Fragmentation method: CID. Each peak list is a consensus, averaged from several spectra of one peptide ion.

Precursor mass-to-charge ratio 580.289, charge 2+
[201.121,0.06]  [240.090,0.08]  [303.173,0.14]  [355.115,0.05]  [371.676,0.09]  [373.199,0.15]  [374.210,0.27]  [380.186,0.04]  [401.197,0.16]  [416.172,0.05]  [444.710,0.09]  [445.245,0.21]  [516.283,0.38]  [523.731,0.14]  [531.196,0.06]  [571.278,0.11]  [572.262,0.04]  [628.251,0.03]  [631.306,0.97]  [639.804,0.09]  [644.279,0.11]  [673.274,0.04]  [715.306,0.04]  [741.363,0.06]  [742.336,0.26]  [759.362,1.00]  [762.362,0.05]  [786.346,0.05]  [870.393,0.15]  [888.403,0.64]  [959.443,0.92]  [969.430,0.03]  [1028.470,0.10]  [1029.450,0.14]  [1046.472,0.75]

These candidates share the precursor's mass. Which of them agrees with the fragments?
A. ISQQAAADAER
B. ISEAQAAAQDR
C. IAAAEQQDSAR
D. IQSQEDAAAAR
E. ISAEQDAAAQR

E

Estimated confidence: 0.99
Peak identities: 303.173 y2; 374.210 y3; 445.245 y4; 516.283 y5; 631.306 y6; 759.362 y7; 380.186 y7^2+; 888.403 y8; 444.710 y8^2+; 959.443 y9; 1046.472 y10; 523.731 y10^2+; 201.121 b2; 401.197 b4; 644.279 b6; 715.306 b7; 786.346 b8; 741.363 y7-H2O; 742.336 y7-NH3; 371.676 y7-NH3^2+; 870.393 y8-H2O; 1028.470 y10-H2O; 1029.450 y10-NH3; 373.199 a4; 571.278 parent-H2O^2+; 416.172 internal SAEQ